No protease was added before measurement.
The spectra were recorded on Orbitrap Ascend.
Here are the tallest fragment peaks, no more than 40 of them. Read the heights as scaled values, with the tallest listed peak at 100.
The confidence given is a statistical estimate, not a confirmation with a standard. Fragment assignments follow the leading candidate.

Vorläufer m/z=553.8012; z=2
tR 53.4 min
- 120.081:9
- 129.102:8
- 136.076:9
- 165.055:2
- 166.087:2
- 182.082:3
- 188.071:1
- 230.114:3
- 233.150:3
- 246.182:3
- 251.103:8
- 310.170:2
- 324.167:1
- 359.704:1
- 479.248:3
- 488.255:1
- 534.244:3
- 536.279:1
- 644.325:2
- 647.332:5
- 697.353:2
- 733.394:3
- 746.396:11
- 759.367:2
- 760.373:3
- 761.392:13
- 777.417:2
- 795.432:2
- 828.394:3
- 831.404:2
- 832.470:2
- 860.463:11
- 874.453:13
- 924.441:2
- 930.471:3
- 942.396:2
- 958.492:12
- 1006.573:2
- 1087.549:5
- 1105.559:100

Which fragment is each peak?
y2: 233.150
b5++: 324.167
b8-H2O++: 479.248
b8++: 488.255
b4: 534.244
b5: 647.332
b6: 746.396
b7: 874.453

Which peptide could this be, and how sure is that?
(pyro)-QRHEIVQTL
Confidence in the match: very high